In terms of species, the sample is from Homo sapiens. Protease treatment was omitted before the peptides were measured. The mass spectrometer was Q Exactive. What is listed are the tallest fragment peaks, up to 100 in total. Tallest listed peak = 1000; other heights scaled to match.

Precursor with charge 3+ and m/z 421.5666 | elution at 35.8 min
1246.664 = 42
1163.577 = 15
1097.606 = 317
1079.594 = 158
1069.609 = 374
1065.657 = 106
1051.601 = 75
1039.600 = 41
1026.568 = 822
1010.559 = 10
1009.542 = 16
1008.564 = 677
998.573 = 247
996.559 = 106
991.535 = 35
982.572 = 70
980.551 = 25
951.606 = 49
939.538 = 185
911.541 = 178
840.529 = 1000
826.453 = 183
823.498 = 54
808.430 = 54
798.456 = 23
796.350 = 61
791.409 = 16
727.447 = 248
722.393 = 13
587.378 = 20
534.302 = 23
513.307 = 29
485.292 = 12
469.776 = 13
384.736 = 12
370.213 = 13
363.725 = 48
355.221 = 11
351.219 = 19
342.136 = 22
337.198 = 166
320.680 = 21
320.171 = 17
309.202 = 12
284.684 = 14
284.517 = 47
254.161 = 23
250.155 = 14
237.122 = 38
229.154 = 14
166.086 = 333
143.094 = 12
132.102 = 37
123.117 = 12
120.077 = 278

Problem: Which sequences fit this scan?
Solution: RPRTEVSLSAF, 99%

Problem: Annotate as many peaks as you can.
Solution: 166.09 is y(1)+, 237.12 is y(2)+, 254.16 is b(2)+, 320.68 is b(5)++, 370.21 is b(6)++, 826.45 is b(7)+, 939.54 is b(8)+, 1026.57 is b(9)+, 1097.61 is b(10)+, 722.39 is b(6)-NH3+, 1008.56 is b(9)-H2O+, 1079.59 is b(10)-H2O+, 798.46 is a(7)+, 911.54 is a(8)+, 998.57 is a(9)+, 1069.61 is a(10)+

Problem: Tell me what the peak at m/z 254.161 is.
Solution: m/z: 254.161 | Ion: b(2)+ | Description: the first 2 residues (RP), charge 1+

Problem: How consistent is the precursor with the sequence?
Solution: Since the calculated m/z is 421.5666, the error works out to +0.1 ppm.